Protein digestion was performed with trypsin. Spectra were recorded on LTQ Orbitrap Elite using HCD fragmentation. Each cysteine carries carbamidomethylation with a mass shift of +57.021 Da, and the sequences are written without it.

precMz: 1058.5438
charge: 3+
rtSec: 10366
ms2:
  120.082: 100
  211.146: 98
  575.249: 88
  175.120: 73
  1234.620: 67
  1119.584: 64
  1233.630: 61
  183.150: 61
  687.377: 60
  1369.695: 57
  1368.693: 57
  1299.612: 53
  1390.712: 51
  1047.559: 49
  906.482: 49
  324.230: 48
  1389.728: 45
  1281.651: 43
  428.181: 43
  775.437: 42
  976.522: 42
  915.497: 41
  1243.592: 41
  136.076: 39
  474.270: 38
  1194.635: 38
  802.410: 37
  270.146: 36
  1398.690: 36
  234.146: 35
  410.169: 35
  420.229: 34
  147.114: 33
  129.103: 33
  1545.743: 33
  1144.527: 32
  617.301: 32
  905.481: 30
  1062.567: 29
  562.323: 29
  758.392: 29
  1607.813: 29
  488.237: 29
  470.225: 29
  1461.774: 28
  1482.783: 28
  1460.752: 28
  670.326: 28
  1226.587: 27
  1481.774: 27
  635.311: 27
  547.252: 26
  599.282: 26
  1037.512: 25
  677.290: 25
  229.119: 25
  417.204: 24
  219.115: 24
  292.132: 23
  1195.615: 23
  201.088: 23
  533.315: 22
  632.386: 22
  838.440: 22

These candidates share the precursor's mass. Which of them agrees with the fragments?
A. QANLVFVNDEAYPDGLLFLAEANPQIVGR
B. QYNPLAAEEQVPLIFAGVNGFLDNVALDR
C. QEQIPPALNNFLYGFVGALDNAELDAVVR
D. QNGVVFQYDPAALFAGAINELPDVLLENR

Result: B, QYNPLAAEEQVPLIFAGVNGFLDNVALDR. Matched b and y ions: 2 for A, 15 for B, 1 for C and 2 for D.

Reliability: 0.90
Matched peaks: 120.082 (imm F) | 136.076 (imm Y) | 175.120 (y1) | 229.119 (y4-NH3++) | 292.132 (b2) | 324.230 (internal-PLI) | 474.270 (y4) | 599.282 (b5-NH3) | 670.326 (b6-NH3) | 687.377 (y6) | 758.392 (b7) | 802.410 (y7) | 915.497 (y8) | 1062.567 (y9) | 1119.584 (y10) | 1144.527 (b10) | 1226.587 (b11-NH3) | 1233.630 (y11) | 1243.592 (b11) | 1389.728 (y13) | 1460.752 (y14) | 1607.813 (y15)